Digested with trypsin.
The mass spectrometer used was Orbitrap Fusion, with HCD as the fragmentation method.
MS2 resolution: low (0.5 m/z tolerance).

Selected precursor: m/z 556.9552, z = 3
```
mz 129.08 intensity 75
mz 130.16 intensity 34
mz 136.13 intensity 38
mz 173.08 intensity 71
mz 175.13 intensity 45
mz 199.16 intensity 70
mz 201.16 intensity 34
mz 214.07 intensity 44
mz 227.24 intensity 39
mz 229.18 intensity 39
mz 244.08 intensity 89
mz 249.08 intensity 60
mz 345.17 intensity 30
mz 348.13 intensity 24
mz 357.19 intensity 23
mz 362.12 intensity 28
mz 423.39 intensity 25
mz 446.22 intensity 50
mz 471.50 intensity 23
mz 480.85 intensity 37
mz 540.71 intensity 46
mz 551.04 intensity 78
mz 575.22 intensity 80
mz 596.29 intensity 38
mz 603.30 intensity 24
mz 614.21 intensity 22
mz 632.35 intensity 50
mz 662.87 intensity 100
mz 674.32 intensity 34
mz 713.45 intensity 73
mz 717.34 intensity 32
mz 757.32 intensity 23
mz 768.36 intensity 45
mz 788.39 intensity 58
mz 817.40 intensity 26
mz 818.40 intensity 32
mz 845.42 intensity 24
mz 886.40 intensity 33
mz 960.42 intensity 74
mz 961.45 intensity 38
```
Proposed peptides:
#1 TM[+15.9949]LYAIN[+0.9840]GGVDEKLK | 99%
Chemical formula: C73H121N17O25S
Monoisotopic mass: 1667.8440 Da
Backbone bonds with an ion: 7 of 14
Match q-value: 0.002
Annotation:
129.08 → y1-18
136.13 → immonium Y
249.08 → b2
362.12 → b3
423.39 → y8(2+)
480.85 → y9(2+)
551.04 → precursor-18(3+)
596.29 → b5
632.35 → y5
788.39 → y7
845.42 → y8
960.42 → y9
961.45 → y9 iso1